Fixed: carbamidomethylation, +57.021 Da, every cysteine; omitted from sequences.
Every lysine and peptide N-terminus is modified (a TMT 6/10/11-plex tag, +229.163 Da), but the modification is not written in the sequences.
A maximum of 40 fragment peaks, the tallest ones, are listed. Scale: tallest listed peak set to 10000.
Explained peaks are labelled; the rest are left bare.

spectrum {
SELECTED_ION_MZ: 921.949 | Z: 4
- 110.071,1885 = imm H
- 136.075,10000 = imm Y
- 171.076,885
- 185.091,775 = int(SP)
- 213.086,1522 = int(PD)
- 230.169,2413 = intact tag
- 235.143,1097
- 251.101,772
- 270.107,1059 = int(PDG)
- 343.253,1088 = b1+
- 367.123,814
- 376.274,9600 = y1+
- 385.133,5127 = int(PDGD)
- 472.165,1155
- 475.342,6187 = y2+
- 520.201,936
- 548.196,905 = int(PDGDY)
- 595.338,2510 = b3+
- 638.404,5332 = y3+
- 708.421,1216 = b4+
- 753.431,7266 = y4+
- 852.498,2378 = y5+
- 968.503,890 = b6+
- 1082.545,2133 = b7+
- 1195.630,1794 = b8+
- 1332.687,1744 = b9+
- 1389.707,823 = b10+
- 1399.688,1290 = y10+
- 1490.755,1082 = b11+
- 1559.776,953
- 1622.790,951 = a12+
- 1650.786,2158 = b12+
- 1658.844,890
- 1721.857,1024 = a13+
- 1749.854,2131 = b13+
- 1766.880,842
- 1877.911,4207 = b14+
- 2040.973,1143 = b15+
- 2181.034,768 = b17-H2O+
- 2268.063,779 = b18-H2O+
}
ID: LHDIMENIHGTCVQYGTSPDGDYVDYVK (99%)
Calculated mass: 3683.7642 Da | Matched intensity: 91% | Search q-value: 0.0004 | Organism: Nematostella vectensis | Residues the ladder does not order: H2-D3, M5-E6, G16-S18, P19-Y23

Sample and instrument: Material from Nematostella vectensis was analysed. The sample: material: decellularized mesoglea (extracellular matrix). Cleavage enzyme: trypsin. Spectra from Q Exactive.